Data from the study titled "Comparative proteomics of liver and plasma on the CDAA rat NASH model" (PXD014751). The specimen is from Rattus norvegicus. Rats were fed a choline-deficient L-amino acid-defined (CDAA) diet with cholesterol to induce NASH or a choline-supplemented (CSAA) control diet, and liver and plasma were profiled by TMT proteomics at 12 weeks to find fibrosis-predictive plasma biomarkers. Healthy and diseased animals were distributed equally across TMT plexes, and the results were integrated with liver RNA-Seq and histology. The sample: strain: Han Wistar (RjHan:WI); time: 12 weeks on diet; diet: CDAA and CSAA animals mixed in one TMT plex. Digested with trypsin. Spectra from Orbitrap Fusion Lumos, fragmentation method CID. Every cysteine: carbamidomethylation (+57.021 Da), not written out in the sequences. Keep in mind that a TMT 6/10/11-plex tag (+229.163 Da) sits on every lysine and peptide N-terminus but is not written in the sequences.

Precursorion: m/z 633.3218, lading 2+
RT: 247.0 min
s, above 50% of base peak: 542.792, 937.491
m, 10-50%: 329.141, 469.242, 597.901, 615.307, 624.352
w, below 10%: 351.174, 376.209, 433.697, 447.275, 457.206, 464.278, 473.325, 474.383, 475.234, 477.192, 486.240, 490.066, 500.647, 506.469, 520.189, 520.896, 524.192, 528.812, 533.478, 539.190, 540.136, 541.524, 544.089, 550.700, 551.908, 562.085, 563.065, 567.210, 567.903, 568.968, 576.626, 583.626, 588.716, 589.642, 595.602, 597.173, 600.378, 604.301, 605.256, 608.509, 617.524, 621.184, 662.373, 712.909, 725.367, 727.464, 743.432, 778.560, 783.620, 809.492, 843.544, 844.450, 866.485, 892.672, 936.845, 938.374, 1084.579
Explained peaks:
m/z 329.141: y2
m/z 457.206: y4
m/z 662.373: b4
m/z 866.485: b6
m/z 937.491: b7
m/z 1084.579: b8
Rank 1: AVDFFGAFY 99%
Theoretical neutral mass: 1264.6331 Da | Share of listed intensity explained: 26% | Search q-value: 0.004 | Protein match: SEC24 homolog C, COPII coat complex component (Sec24c, A0A0G2K626) | Residues whose order the peaks leave open: A1-F4